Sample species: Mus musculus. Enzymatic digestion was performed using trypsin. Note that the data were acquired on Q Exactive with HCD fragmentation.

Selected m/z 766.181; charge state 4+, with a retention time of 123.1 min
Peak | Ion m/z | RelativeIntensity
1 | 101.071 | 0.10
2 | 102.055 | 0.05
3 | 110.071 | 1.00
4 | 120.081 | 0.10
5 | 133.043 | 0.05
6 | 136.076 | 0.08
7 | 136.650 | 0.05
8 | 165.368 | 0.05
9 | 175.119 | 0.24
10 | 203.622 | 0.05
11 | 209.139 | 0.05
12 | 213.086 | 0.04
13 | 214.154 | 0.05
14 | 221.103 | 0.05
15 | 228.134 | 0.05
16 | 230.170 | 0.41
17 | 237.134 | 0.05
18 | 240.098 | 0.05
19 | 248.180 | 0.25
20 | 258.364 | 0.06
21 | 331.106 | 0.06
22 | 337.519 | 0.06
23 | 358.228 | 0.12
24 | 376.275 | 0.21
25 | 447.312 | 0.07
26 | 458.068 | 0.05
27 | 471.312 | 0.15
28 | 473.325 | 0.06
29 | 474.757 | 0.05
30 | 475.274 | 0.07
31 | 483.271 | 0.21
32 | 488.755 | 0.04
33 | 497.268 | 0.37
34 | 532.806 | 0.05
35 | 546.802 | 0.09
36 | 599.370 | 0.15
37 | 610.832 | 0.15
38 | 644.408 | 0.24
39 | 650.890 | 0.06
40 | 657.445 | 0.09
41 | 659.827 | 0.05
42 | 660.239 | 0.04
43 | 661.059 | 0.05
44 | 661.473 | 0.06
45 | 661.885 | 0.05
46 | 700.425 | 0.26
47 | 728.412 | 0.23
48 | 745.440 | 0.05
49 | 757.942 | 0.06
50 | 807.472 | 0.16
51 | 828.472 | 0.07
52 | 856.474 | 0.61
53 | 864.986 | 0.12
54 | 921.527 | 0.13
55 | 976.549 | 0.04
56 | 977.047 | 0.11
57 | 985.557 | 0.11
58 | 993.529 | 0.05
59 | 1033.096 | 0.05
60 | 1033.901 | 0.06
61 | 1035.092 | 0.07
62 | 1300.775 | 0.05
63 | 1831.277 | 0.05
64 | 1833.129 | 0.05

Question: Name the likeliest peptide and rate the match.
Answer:
- [TMT6plex]-QIQEQHVQIDVDVSK[TMT6plex]PDLTAALR - 99%

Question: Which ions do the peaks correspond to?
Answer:
* 101.071 = immonium Q
* 102.055 = immonium E
* 110.071 = immonium H
* 175.119 = y1
* 209.139 = int HV-CO
* 213.086 = int PD
* 228.134 = int VQ
* 230.170 = intact tag
* 237.134 = int HV
* 358.228 = b1
* 471.312 = b2
* 488.755 = b6-NH3++
* 497.268 = b6++
* 546.802 = b7++
* 599.370 = b3
* 610.832 = b8++
* 644.408 = y6
* 650.890 = y10++
* 700.425 = y11++
* 728.412 = b4
* 757.942 = y12++
* 807.472 = y13++
* 828.472 = a5
* 856.474 = b5
* 864.986 = y14++
* 921.527 = y15++
* 976.549 = y16-H2O++
* 977.047 = y16-NH3++
* 985.557 = y16++
* 993.529 = b6
* 1035.092 = y17++
* 1300.775 = y10

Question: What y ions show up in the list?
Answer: y1, y6, y10, y11, y12, y13, y14, y15, y16 and y17.

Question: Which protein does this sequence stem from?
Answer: Vimentin (Vim, P20152), residues 248 to 270.

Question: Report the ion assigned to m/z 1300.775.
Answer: The m/z 1300.775 peak is y10, meaning the last 10 residues (SKPDLTAALR), charge 1+.